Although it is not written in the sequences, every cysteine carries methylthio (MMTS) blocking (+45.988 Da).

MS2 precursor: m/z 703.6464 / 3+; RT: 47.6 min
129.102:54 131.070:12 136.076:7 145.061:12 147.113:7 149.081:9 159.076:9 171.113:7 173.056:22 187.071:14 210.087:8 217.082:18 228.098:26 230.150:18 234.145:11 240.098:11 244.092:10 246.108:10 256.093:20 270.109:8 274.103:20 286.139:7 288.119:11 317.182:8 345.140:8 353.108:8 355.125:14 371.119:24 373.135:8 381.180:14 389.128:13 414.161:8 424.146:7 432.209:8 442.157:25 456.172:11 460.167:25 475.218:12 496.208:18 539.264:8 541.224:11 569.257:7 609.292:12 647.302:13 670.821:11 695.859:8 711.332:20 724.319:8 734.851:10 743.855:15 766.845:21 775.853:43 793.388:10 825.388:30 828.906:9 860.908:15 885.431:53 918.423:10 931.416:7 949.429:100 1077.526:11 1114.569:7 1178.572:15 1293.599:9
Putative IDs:
#1 DGTDAVEQDTKPQDIDM(ox)SK, 0.99
Formula: C84H137N23O38S; Calculated monoisotopic mass: 2107.9216 Da; Precursor mass error: -2.0 ppm; Explained intensity: 86%; Bonds covered: 16 of 18; Organism: Marchantia polymorpha; Precursor neutral mass: 2107.917 Da; Order not shown by the fragments: D1-G2, P12-Q13
Peak assignments: 147.113 (y1), 234.145 (y2), 381.180 (y3), 496.208 (y4), 609.292 (y5), 724.319 (y6), 949.429 (y8), 475.218 (y8^2), 1077.526 (y9), 539.264 (y9^2), 1178.572 (y10), 1293.599 (y11), 647.302 (y11^2), 711.332 (y12^2), 775.853 (y13^2), 825.388 (y14^2), 860.908 (y15^2), 918.423 (y16^2), 173.056 (b2), 274.103 (b3), 389.128 (b4), 460.167 (b5), 129.102 (y1-H2O), 317.182 (y3-CH4SO), 432.209 (y4-CH4SO), 885.431 (y8-CH4SO), 931.416 (y8-H2O), 1114.569 (y10-CH4SO), 743.855 (y13-CH4SO^2), 766.845 (y13-H2O^2), 793.388 (y14-CH4SO^2), 828.906 (y15-CH4SO^2), 256.093 (b3-H2O), 371.119 (b4-H2O), 442.157 (b5-H2O), 541.224 (b6-H2O), 145.061 (a2), 246.108 (a3), 159.076 (int GT), 171.113 (int AV), 187.071 (int DA), 217.082 (int TD), 230.150 (int TK), 244.092 (int QD), 270.109 (int TDA-H2O), 286.139 (int DAV), 288.119 (int TDA), 345.140 (int QDT), 355.125 (int EQD-H2O), 373.135 (int EQD), 569.257 (int PQDID)

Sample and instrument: Sample organism: Marchantia polymorpha. The protein sample was treated with trypsin for digestion. Fragment spectra were generated by HCD and measured on Orbitrap Exploris 480.